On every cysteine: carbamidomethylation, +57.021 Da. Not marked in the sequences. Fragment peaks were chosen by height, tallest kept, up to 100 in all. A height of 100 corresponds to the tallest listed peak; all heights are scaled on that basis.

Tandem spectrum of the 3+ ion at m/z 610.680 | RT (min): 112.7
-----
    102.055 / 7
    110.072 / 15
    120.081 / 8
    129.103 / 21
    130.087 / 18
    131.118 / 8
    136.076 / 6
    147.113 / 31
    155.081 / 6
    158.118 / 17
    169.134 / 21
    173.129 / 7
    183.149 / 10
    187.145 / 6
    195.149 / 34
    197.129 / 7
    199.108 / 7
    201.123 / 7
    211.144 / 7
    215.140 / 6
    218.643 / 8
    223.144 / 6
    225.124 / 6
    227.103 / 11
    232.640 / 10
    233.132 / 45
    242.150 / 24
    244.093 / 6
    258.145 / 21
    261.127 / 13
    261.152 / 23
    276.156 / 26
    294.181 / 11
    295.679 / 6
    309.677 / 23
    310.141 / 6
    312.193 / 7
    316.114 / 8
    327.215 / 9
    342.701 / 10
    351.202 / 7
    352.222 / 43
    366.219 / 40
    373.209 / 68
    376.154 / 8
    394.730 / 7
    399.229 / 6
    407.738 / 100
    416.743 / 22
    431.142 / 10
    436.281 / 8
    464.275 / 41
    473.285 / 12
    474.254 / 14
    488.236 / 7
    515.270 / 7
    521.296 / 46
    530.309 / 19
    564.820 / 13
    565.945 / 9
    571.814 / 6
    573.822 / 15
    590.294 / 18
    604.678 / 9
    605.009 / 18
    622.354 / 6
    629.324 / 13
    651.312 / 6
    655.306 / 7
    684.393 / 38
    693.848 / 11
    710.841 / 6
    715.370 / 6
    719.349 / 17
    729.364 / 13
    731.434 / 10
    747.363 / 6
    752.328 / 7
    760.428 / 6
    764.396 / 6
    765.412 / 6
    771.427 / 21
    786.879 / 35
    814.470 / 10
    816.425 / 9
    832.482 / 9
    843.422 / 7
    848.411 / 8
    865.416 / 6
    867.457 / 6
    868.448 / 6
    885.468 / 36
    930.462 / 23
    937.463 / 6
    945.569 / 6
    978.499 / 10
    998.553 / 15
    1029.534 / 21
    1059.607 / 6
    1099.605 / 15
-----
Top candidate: RGLHGPLTLNSPLTPEK - 0.99
PTMs: none
Elemental formula: C81H136N24O24
Calculated monoisotopic mass: 1829.0159 Da
Share of listed intensity explained: 60%
Cleavages seen: 14 of 16
From protein: Aldehyde oxidase (AOX1, Q06278)
Protein positions: 1294-1310
Organism: Homo sapiens
Order taken from the database: R1-L3
Peaks accounted for: 102.055 (imm. E) | 110.072 (imm. H) | 129.103 (y(1)-H2O) | 130.087 (y(1)-NH3) | 147.113 (y(1)) | 155.081 (int(GP)) | 183.149 (int(PL-CO)) | 187.145 (int(LT-CO)) | 197.129 (int(LT-H2O)) | 199.108 (int(TP)) | 211.144 (int(PL)) | 215.140 (int(LT)) | 227.103 (int(PE)) | 232.640 (b(4)^2) | 258.145 (y(2)-H2O) | 261.152 (b(5)^2) | 276.156 (y(2)) | 294.181 (int(PLT-H2O)) | 309.677 (b(6)^2) | 312.193 (int(PLT)) | 327.215 (b(3)) | 342.701 (y(6)^2) | 366.219 (b(7)^2) | 373.209 (y(3)) | 407.738 (b(8)-H2O^2) | 416.743 (b(8)^2) | 436.281 (a(4)) | 464.275 (b(4)) | 473.285 (b(9)^2) | 474.254 (y(4)) | 521.296 (b(5)) | 530.309 (b(10)^2) | 564.820 (b(11)-H2O^2) | 573.822 (b(11)^2) | 604.678 (precursor-H2O^3) | 605.009 (precursor-NH3^3) | 622.354 (b(12)^2) | 684.393 (y(6)) | 731.434 (b(7)) | 771.427 (y(7)) | 814.470 (b(8)-H2O) | 832.482 (b(8)) | 867.457 (y(8)-H2O) | 868.448 (y(8)-NH3) | 885.468 (y(8)) | 945.569 (b(9)) | 998.553 (y(9)) | 1059.607 (b(10)) | 1099.605 (y(10))

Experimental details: The sample was sourced from Homo sapiens. Recorded for this sample: method: Q Exactive, LC-MS/MS. Fragmentation was done with HCD.